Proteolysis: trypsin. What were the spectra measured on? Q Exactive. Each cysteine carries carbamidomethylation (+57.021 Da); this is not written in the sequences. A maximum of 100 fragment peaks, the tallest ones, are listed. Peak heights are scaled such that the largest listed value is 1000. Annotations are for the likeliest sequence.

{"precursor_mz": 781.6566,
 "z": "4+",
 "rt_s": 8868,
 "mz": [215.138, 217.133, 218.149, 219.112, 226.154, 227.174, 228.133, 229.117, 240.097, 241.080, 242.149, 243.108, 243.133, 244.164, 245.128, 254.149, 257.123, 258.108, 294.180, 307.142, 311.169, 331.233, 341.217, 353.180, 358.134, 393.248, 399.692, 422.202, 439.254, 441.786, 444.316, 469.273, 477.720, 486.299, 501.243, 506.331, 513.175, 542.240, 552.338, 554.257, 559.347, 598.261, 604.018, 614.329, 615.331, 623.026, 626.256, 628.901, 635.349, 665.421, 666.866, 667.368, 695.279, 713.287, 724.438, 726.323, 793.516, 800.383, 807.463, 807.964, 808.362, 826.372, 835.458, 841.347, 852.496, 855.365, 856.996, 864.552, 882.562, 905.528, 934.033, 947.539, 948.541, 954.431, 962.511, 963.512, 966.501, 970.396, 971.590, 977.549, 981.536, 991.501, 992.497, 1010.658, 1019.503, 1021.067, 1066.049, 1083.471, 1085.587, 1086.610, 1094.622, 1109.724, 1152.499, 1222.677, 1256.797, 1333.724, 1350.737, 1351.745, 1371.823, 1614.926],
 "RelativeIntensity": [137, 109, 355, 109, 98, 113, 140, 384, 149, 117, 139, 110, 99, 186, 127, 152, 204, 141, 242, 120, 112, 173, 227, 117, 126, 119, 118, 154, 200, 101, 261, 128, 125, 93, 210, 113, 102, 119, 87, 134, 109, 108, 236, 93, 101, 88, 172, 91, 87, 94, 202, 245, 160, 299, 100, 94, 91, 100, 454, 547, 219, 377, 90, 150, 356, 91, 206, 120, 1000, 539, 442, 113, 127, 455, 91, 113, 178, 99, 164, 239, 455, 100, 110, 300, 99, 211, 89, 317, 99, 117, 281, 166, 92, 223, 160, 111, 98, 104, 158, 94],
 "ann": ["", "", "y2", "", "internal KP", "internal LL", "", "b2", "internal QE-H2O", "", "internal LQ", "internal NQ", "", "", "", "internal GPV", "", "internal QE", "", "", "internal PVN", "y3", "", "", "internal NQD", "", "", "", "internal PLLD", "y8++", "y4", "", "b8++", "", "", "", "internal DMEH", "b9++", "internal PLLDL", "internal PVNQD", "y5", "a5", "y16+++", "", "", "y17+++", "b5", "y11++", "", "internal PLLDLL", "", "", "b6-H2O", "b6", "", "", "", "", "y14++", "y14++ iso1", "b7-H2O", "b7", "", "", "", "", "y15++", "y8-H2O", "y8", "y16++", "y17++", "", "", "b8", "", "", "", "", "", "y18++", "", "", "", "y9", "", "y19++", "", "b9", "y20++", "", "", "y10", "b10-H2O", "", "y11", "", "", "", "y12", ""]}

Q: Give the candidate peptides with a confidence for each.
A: LDMEHSLQESSGPVNQDFVKPLLDLLAK
How sure: confident

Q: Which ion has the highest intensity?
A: The identity of the m/z 882.562 peak is y8: the last 8 residues (PLLDLLAK), charge 1+.